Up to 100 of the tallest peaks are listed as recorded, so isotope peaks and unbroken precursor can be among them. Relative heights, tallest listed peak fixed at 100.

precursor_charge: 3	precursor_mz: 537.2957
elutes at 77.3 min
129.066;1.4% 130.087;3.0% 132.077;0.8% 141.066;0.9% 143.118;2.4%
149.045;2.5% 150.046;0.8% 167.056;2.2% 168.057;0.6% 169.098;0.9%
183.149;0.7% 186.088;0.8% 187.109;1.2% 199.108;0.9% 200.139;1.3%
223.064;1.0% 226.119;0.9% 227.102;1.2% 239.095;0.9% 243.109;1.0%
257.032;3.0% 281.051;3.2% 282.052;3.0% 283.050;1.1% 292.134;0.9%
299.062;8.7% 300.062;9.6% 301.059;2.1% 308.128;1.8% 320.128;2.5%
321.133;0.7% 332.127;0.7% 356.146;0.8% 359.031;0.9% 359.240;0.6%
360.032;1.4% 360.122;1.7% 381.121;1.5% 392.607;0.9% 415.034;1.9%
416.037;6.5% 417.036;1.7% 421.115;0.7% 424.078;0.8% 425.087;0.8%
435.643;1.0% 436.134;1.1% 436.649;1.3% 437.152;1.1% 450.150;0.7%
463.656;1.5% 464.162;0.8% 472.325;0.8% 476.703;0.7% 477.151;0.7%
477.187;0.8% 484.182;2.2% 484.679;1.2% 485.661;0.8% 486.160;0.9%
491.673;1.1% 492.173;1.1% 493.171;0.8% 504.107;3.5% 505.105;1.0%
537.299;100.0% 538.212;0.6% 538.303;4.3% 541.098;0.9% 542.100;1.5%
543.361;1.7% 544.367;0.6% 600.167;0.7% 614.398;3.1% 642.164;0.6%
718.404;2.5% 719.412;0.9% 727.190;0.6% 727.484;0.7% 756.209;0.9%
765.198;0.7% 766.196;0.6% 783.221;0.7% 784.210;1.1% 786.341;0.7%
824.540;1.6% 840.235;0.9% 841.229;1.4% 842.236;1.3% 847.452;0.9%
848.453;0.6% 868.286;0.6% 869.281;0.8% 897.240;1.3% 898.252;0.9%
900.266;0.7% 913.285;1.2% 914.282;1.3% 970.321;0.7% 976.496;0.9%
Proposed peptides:
1) NQSLNNDPLAALLAR - 0.90
Modified residues: none
Formula: C68H116N22O23
Calculated mass: 1608.8584 Da
Precursor error: +4.3 ppm
Share of listed intensity explained: 45%
Cleavages seen: 7 of 14
Protein match: DNA, SC005 (AO090005000254, Q2USX2)
Taxon: Aspergillus oryzae
Order taken from the database: N1-Q2, S3-D7, L13-R15
Fragment matches:
  243.109 b2
  359.240 y3
  472.325 y4
  537.299 prec+++
  543.361 y5
  544.367 y5 iso1
  614.398 y6
  727.484 y7
  786.341 b7
  824.540 y8

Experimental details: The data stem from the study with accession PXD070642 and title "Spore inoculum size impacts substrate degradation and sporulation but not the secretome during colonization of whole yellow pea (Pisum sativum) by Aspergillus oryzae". The study's record names Lathyrus oleraceus and Aspergillus oryzae RIB40. Sample details: material: aqueous extract of colonized pea; time: 7 days; medium: whole yellow pea (solid-state fermentation). The proteins had been digested by trypsin. MS/MS acquired on Orbitrap Exploris 480.